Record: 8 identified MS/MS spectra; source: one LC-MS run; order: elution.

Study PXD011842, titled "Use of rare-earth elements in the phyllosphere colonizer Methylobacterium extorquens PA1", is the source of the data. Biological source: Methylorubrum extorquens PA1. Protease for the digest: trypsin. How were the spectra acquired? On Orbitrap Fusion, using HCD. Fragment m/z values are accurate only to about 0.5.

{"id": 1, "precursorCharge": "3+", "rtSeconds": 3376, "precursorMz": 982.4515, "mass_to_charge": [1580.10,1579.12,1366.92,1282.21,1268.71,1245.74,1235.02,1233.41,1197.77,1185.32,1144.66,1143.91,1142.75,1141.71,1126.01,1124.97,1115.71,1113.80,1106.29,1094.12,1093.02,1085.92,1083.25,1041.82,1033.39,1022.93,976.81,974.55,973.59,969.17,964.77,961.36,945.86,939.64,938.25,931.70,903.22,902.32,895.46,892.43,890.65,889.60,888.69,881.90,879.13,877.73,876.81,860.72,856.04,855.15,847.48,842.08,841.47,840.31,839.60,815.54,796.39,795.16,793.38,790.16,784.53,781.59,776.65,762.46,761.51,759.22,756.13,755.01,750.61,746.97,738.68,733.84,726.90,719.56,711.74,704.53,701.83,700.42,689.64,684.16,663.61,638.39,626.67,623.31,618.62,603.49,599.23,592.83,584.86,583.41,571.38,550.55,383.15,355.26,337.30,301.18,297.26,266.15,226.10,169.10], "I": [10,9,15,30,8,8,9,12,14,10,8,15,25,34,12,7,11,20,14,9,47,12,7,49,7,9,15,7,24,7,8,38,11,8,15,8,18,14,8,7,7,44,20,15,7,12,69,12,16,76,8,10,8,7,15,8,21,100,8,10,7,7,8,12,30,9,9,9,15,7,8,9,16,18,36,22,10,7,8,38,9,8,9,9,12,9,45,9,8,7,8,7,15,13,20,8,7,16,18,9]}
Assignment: SDDNWVM[Oxidation]PGKNYDSNNFSDLKQINK, probable
PTMs: oxidation on M7 | Formula: C126H189N35O45S | Share of listed intensity explained: 14% | Order not shown by the fragments: S1-D3, N4-M7, K10-D13, S14-K21, Q22-K25
Annotation:
- y12^2+, 704.53
- b21^3+, 815.54
- y7-NH3, 841.47
- y22^3+, 876.81
- b8, 961.36
- y16^2+, 964.77
- parent-H2O^3+, 976.81
- y18^2+, 1041.82

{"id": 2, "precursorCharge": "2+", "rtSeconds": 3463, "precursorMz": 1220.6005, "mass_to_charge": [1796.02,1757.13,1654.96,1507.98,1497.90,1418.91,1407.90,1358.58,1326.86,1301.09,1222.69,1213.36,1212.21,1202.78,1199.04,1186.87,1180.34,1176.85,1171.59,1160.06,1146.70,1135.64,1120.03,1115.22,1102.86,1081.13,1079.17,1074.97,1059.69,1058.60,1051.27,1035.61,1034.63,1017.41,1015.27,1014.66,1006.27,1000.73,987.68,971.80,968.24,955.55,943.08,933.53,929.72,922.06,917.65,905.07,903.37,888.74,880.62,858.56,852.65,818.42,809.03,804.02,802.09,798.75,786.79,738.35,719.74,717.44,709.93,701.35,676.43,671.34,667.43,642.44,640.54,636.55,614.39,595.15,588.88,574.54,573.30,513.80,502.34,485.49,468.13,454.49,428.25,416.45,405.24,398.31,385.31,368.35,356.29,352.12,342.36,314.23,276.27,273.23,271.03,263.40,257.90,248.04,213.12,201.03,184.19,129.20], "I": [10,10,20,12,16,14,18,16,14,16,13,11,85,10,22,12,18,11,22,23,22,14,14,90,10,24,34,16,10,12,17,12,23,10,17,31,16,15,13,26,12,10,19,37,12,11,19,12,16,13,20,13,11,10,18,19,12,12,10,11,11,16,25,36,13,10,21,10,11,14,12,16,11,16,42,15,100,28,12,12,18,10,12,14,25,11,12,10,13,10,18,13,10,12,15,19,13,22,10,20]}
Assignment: VLAESGGATFTAYDQIDKAPEEK, confident
PTMs: none | Formula: C107H166N26O39 | Share of listed intensity explained: 26% | Order not shown by the fragments: V1-L2, S5-G7, A8-T9, A12-Q15, I16-D17, E22-K23
Annotation:
- y1-H2O, 129.20
- b2, 213.12
- y2, 276.27
- a4, 385.31
- y3, 405.24
- y4, 502.34
- y5, 573.30
- b7, 614.39
- b8-H2O, 667.43
- y6, 701.35
- y8, 929.72
- b10, 933.53
- y19^2+, 1014.66
- b11, 1034.63
- b11 isotope, 1035.61
- y20^2+, 1079.17
- y13, 1507.98
- y14, 1654.96

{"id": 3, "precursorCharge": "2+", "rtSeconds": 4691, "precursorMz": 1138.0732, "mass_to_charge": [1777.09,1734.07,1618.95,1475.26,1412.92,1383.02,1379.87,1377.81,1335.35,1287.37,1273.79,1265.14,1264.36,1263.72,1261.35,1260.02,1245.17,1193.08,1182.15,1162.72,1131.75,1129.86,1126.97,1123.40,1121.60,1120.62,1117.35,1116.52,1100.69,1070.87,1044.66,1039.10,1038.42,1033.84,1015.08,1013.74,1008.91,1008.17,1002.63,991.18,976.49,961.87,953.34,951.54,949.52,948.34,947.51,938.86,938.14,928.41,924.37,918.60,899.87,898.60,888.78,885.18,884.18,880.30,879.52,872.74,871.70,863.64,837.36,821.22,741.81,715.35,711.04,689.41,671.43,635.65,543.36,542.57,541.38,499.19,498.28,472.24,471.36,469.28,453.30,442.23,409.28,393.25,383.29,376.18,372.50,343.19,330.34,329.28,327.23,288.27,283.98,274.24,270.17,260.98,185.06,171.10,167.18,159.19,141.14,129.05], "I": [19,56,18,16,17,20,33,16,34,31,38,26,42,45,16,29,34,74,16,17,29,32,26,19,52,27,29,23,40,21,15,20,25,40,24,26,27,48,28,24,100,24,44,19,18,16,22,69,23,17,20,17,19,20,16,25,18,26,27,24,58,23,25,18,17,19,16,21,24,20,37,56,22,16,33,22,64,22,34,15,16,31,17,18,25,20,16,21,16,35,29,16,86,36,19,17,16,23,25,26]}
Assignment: GRDIGAGPYDDFLQIDAPINK, confident
PTMs: none | Formula: C101H155N27O33 | Share of listed intensity explained: 17% | Order not shown by the fragments: G1-D3, A6-D10, D11-L13, Q14-I15, P18-I19, N20-K21
Annotation:
- y2, 260.98
- b3, 329.28
- b4, 442.23
- y4-H2O, 453.30
- y4, 471.36
- y4 isotope, 472.24
- y5, 542.57
- y8, 898.60
- b10, 1002.63
- b19^2+, 1008.17
- y11, 1273.79
- b13, 1377.81
- b15, 1618.95
- b16, 1734.07
- y16, 1777.09

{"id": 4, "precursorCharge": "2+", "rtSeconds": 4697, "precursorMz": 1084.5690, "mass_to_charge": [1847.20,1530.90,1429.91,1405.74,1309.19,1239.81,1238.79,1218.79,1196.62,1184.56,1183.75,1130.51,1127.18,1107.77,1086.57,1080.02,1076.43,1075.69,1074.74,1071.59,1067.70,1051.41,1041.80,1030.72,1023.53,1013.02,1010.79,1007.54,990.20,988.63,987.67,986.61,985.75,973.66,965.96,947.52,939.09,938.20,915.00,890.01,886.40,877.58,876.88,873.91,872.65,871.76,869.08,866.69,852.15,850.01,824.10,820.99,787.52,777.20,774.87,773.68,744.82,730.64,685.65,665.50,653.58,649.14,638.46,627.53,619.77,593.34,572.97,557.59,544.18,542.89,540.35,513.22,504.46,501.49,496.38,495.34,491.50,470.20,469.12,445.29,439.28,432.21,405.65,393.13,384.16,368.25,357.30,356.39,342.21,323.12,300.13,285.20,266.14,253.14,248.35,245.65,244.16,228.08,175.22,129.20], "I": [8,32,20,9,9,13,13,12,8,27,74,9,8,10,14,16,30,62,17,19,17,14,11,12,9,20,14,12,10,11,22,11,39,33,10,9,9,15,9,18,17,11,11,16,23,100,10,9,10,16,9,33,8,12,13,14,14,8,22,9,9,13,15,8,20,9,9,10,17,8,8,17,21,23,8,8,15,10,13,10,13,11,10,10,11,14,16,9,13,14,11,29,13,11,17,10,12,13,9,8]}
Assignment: HGAGPAFTFVPLASGEALAQAR, confident
PTMs: none | Formula: C98H150N28O28 | Share of listed intensity explained: 29% | Order not shown by the fragments: H1-G2, P5-F7, A13-L18, A19-A21
Annotation:
- y1, 175.22
- b3, 266.14
- b4, 323.12
- y3-H2O, 356.39
- y3-NH3, 357.30
- y4, 445.29
- y5-H2O, 540.35
- b7, 638.46
- b9, 886.40
- y10, 973.66
- b10, 985.75
- b10 isotope, 986.61
- y20^2+, 987.67
- parent-H2O^2+, 1075.69
- y11, 1086.57
- y12, 1183.75
- y12 isotope, 1184.56
- a13, 1238.79
- y14, 1429.91
- y15, 1530.90

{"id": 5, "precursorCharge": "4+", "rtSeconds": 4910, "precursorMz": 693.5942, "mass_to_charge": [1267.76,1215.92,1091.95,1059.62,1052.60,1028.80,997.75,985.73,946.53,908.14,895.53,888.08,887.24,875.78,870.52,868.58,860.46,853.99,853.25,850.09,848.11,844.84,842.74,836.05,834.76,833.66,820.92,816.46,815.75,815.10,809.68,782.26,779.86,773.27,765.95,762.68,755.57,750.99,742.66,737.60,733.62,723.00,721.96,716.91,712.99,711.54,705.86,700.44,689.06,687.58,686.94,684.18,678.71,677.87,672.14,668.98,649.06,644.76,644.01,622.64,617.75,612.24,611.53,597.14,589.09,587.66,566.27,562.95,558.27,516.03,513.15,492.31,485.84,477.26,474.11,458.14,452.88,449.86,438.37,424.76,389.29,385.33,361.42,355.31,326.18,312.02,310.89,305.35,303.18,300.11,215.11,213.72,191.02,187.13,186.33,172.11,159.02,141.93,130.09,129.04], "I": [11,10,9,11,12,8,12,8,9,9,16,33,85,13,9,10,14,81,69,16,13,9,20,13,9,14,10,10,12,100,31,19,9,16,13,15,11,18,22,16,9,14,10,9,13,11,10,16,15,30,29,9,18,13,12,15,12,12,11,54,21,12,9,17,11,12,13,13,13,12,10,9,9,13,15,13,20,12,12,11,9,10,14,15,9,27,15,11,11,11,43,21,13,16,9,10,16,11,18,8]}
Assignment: ITDPWREVSWEEAINHAASEFKR, confident
PTMs: none | Formula: C124H183N35O38 | Share of listed intensity explained: 23% | Order not shown by the fragments: I1-T2, P4-R6, V8-E11, A13-I14, N15-F21, K22-R23
Annotation:
- imm(W), 159.02
- a2, 187.13
- b2, 215.11
- y2, 303.18
- b6^2+, 385.33
- b7^2+, 449.86
- y11^2+, 622.64
- y12^2+, 686.94
- b11^2+, 700.44
- y20^3+, 815.10
- y21^3+, 853.25
- y9, 1059.62

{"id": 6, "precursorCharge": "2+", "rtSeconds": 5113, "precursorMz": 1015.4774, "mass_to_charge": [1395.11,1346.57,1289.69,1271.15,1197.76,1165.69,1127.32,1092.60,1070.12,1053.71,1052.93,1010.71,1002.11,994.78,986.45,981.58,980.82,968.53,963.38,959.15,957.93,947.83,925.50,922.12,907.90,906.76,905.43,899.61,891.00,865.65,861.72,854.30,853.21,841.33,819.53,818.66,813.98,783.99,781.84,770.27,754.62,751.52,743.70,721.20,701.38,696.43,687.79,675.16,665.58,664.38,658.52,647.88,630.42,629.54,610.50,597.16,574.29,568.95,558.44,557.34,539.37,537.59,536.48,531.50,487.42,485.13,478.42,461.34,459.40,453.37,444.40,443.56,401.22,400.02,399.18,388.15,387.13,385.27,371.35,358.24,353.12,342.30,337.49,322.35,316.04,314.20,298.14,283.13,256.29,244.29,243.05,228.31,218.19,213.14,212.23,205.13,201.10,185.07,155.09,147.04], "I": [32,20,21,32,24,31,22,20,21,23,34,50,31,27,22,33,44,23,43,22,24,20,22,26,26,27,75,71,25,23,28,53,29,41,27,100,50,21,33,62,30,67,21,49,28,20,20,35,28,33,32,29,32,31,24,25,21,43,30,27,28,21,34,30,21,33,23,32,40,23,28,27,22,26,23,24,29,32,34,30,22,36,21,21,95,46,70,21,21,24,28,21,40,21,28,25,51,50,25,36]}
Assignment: DTVLEAYDAFSPDM[Oxidation]AGIAK, confident
PTMs: oxidation on M14 | Formula: C89H136N20O32S | Share of listed intensity explained: 21% | Order not shown by the fragments: T2-V3, L4-E5, Y7-F10, D13-M14, A15-I17
Annotation:
- y1, 147.04
- y2, 218.19
- b3-H2O, 298.14
- b3, 316.04
- y9^2+, 453.37
- y5, 459.40
- b5, 558.44
- b6, 629.54
- y13^2+, 701.38
- y7, 721.20
- y8, 818.66
- y8 isotope, 819.53
- y9, 905.43
- y18^2+, 957.93

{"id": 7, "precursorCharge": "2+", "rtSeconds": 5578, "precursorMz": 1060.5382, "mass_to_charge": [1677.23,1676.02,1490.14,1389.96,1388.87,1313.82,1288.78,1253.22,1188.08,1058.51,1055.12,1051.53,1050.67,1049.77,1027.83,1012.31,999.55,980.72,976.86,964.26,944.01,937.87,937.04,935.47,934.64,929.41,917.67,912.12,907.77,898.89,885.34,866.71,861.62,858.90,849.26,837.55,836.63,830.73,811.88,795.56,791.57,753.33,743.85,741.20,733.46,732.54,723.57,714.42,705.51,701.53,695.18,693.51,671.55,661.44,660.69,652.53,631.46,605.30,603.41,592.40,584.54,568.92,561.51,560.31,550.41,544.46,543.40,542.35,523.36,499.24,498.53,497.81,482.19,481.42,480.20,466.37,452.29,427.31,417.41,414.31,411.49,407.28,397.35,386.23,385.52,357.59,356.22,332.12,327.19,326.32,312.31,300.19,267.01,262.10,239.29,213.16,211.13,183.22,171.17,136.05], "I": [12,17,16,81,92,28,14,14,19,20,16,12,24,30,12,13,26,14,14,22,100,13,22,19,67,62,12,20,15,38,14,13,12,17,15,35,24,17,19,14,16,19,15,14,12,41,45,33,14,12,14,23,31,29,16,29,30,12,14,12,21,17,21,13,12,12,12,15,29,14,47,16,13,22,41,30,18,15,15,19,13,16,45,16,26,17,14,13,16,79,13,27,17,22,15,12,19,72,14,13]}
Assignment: YAPIDATPEIAAALAEGYQR, confident
PTMs: none | Formula: C95H146N24O31 | Share of listed intensity explained: 29% | Order not shown by the fragments: Y1-I4, P8-I10, Y18-R20
Annotation:
- a4, 417.41
- b4-H2O, 427.31
- y3, 466.37
- y4, 523.36
- b5-H2O, 542.35
- b5, 560.31
- a6, 603.41
- b6, 631.46
- y5, 652.53
- y13^2+, 695.18
- y6-H2O, 705.51
- b7-H2O, 714.42
- y6, 723.57
- b7, 732.54
- b7 isotope, 733.46
- y7, 836.63
- y18-H2O^2+, 934.64
- y10, 1049.77
- y10 isotope, 1050.67
- y13, 1388.87
- y13 isotope, 1389.96
- y16, 1676.02

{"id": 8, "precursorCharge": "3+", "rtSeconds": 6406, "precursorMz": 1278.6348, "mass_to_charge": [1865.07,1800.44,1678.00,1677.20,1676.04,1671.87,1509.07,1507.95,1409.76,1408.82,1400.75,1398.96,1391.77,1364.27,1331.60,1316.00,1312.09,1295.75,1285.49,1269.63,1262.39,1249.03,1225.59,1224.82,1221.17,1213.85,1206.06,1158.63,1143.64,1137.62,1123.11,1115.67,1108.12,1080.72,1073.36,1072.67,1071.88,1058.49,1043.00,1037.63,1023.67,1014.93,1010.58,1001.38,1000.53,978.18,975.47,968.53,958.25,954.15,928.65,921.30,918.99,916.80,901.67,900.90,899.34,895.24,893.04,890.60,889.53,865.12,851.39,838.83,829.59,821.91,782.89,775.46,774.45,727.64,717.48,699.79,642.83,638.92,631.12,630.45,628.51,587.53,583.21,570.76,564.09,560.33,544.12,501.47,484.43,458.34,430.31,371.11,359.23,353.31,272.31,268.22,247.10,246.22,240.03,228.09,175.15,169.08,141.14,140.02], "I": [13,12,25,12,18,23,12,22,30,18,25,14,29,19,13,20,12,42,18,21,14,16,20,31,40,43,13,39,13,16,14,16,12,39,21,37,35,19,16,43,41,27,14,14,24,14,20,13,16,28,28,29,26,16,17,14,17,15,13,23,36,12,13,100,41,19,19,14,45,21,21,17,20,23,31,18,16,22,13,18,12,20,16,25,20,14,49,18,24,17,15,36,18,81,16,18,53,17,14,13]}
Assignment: LMRQDGEAVDGLLGDASSETLPAVIASTFDGDTAALAR, confident
PTMs: none | Formula: C162H265N45O60S | Share of listed intensity explained: 37% | Order not shown by the fragments: L1-V9, L12-S17, S18-T20, P22-A23, T28-F29, D32-T33, A35-L36
Annotation:
- y1, 175.15
- y2, 246.22
- y3 or y7^2+, 359.23
- y4, 430.31
- y5, 501.47
- y7, 717.48
- y8, 774.45
- y8 isotope, 775.46
- y17^2+, 838.83
- b17^2+, 865.12
- y9, 889.53
- y9 isotope, 890.60
- y18^2+, 895.24
- b9, 1000.53
- b9 isotope, 1001.38
- b20^2+, 1023.67
- b10, 1115.67
- y11, 1137.62
- b24^2+, 1213.85
- y12, 1224.82
- y13, 1295.75
- y27^2+, 1331.60
- y14-NH3, 1391.77
- y14, 1408.82
- y15, 1507.95
- y15 isotope, 1509.07
- y17, 1676.04
- y17 isotope, 1677.20